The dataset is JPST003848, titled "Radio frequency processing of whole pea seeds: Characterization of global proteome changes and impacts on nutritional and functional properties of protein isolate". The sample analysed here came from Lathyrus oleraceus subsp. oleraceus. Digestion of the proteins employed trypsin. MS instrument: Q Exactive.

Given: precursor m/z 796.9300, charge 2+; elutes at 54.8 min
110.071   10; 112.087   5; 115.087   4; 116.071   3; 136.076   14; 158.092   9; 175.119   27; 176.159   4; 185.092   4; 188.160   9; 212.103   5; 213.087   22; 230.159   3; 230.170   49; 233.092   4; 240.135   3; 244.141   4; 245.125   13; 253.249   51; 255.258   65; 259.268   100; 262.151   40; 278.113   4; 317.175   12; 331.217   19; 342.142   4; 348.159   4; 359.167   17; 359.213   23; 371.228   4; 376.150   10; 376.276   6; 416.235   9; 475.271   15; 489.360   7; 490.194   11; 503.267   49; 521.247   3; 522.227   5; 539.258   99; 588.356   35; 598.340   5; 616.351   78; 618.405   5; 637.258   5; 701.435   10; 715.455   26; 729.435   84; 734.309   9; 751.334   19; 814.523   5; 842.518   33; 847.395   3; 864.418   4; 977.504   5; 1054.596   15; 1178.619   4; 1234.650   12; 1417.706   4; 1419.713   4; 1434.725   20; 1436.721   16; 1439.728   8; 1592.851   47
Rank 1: (+229.16)-EGSLLLPN(+0.98)YNSR
Certainty: almost certain, 99%
Other contenders: -
Modifications: a TMT 6/10/11-plex tag on the N-terminus and deamidation on N8; Mass error: +2.9 ppm; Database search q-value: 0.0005; Stretches of unproven order: P7-N8, Y9-N10
Fragment matches: y1 at 175.119, y2 at 262.151, y4 at 539.258, y6 at 751.334, y7 at 864.418, y8 at 977.504, y11 at 1234.650, b1 at 359.213, b2 at 416.235, b3 at 503.267, b4 at 616.351, b5 at 729.435, b6 at 842.518, b8 at 1054.596, y1-NH3 at 158.092, y2-H2O at 244.141, y2-NH3 at 245.125, y3-NH3 at 359.167, y4-H2O at 521.247, y4-NH3 at 522.227, y5-NH3 at 637.258, y6-NH3 at 734.309, y7-NH3 at 847.395, b4-H2O at 598.340, a1 at 331.217, a3 at 475.271, a4 at 588.356, a5 at 701.435, a6 at 814.523, precursor at 1592.851, int. PN(+0.98)-CO at 185.092, int. PN(+0.98) at 213.087, int. YN at 278.113, int. GSLL at 371.228, int. PN(+0.98)Y at 376.150, int. PN(+0.98)YN at 490.194, R-NH3 immonium at 112.087, Y immonium at 136.076, cleaved tag at 230.170